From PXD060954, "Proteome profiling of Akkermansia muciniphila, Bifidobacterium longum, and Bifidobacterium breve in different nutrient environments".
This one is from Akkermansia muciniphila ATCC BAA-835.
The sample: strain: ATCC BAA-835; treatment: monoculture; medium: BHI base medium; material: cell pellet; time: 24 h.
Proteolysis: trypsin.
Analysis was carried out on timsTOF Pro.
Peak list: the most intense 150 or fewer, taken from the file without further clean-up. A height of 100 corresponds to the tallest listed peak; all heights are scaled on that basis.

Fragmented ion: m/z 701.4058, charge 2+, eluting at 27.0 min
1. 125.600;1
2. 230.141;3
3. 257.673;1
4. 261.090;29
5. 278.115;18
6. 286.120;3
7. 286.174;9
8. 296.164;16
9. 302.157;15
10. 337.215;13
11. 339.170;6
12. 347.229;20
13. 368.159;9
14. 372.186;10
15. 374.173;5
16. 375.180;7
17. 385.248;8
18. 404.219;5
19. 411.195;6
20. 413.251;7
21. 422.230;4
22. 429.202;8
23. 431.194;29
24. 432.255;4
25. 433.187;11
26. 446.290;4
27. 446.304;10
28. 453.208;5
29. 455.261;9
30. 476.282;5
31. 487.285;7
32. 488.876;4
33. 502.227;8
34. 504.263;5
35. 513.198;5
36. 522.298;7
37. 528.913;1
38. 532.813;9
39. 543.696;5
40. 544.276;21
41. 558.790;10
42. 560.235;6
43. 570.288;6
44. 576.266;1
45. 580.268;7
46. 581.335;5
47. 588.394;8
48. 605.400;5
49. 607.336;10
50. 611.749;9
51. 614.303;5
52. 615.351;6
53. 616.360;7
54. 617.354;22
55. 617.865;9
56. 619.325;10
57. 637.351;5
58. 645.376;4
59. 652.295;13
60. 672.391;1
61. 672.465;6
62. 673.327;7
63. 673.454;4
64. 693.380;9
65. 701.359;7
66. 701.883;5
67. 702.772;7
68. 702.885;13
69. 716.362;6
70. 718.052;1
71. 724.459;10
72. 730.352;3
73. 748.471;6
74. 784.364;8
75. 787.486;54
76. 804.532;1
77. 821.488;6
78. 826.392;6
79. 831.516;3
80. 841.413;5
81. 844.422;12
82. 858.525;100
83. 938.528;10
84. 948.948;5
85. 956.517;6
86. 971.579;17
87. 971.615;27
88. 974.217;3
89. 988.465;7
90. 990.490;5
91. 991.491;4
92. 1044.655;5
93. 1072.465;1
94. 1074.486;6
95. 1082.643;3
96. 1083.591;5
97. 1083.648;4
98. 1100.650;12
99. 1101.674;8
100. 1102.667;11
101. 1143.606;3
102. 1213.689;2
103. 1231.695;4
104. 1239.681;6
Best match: GIMELADILVVTK
Chance of being right: 0.99
Lower-ranked matches: -
PTMs: none | Backbone bonds with an ion: 8 of 12 | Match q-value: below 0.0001 | Protein match: LAO/AO transport system ATPase (Amuc_2020, B2UP59) | Taxon: Akkermansia muciniphila | Order not shown by the fragments: G1-I2, V11-K13
What each peak is: 302.157 b3, 347.229 y3, 374.173 IME internal, 385.248 y7-H2O²⁺, 431.194 b4, 446.304 y4, 544.276 b5, 607.336 y11-H2O²⁺, 616.360 y11²⁺, 672.465 y6, 730.352 b7, 787.486 y7, 858.525 y8, 956.517 b9, 971.615 y9, 1082.643 y10-H2O, 1083.648 y10-NH3, 1100.650 y10, 1213.689 y11-H2O, 1231.695 y11